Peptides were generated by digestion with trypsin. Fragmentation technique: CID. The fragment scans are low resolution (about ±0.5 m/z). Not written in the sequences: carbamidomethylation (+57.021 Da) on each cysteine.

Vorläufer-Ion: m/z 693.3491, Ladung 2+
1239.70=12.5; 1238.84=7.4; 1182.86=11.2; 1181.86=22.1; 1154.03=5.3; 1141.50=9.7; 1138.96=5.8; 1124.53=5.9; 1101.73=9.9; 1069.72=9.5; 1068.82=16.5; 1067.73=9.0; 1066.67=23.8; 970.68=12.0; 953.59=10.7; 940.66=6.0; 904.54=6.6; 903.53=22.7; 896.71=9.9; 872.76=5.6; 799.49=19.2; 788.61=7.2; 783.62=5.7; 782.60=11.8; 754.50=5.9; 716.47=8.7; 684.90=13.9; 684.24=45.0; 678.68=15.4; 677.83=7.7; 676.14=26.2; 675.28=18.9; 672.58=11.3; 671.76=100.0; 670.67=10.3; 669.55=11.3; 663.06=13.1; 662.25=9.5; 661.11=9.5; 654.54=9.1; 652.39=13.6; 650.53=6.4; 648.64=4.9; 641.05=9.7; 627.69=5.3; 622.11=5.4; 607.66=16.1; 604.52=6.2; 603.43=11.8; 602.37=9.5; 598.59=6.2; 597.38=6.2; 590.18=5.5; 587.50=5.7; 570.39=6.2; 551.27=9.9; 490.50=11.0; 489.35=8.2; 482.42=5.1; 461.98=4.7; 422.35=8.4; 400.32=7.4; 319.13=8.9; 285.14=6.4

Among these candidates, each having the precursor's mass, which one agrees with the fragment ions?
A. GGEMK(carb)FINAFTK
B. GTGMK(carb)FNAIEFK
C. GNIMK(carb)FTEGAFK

Answer: C (GNIMK(carb)FTEGAFK). The matched b and y ions number 2 for A, 3 for B and 12 for C.

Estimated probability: 0.90
Peak assignments: 285.14 = b3 | 400.32 = y7++ | 422.35 = y4 | 551.27 = y5 | 570.39 = b5-NH3 | 587.50 = b5 | 652.39 = y6 | 684.24 = parent-H2O++ | 716.47 = b6-H2O | 799.49 = y7 | 953.59 = y8-NH3 | 970.68 = y8 | 1101.73 = y9 | 1239.70 = b11